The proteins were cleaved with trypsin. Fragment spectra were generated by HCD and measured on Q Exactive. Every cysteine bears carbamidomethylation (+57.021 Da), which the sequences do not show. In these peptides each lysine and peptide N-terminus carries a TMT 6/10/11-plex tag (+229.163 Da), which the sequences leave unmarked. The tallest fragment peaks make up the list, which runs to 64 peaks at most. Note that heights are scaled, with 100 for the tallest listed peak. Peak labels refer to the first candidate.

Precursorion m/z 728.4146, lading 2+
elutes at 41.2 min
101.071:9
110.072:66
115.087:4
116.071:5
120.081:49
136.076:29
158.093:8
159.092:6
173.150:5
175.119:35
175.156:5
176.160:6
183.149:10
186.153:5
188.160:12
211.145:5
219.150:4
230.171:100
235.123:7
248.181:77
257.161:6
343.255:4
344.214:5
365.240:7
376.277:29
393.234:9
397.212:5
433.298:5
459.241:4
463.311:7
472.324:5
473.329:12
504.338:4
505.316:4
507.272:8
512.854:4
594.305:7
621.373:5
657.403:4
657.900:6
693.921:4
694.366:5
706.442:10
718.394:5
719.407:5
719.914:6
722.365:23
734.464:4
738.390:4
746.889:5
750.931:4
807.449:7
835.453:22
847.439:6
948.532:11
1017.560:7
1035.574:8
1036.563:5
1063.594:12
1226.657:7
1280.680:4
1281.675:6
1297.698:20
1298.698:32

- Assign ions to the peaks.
    175.119 y1
  621.373 y5
  734.464 y6
  1063.594 y9
  393.234 b1
  507.272 b2
  594.305 b3
  722.365 b4
  835.453 b5
  948.532 b6
  1035.574 b7
  158.093 y1-NH3
  257.161 y2-NH3
  1017.560 b7-H2O
  365.240 a1
  719.407 parent-H2O²⁺
  101.071 imm Q
  120.081 imm F
  136.076 imm Y
  230.171 whole tag
  719.914 parent-H2O²⁺ 13C

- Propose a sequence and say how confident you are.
  YNSQLLSFVR
Confidence in the match: firm
Next best: n/a